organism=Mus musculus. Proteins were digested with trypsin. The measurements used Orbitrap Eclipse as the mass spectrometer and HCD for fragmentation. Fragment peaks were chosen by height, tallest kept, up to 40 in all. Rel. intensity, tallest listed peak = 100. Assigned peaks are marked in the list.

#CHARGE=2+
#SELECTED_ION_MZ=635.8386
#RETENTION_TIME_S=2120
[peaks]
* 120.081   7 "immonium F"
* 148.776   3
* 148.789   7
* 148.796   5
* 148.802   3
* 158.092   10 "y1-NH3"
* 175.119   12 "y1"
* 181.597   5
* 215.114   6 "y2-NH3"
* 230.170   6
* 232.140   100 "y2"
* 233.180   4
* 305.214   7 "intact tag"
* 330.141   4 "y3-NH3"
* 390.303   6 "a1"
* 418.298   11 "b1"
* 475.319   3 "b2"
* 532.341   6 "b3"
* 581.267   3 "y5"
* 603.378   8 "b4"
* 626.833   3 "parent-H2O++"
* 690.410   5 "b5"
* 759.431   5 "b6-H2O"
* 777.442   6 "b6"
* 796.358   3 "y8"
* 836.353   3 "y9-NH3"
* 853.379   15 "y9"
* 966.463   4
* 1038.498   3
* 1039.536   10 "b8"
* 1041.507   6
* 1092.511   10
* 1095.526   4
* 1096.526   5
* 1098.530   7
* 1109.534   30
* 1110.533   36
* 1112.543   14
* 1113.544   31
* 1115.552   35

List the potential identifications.
[TMTpro]-LGGASSFDGR (confidence 99%)

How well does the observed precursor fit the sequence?
The calculated m/z is 635.8392, so the error is -0.9 ppm.